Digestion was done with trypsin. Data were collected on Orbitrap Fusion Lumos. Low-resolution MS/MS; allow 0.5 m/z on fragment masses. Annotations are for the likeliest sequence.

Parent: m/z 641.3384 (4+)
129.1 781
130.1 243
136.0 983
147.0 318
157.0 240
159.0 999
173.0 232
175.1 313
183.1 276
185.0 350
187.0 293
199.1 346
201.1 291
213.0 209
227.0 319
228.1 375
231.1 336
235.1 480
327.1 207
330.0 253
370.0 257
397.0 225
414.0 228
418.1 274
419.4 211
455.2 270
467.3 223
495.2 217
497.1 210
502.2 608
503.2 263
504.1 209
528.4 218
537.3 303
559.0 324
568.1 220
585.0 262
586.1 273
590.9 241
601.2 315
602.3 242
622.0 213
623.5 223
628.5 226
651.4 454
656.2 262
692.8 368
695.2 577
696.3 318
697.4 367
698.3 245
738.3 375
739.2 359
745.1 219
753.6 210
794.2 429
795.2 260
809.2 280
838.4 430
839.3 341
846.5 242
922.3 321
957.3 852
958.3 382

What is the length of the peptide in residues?
The peptide has 22 residues.

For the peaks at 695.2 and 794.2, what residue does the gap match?
The gap equals 99.0 and corresponds to valine (V), which has a residue mass of 99.1.

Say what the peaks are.
immonium Y 136.0 | y_8 957.3 | y_6 695.2 | y_7 794.2 | y_8 isotope 958.3 | b_6 738.3 | b_12^2 697.4 | b_8 922.3 | y_1 147.0 | y_6 isotope 696.3 | b_7 809.2 | y_4 418.1 | y_7 isotope 795.2 | b_6^2 370.0 | b_4 568.1 | b_13^2 or b_19^3 753.6

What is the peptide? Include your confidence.
KEYM[+15.9949]GLAIKNDNLVYVYNLGTK
How sure: confident
Other contenders: -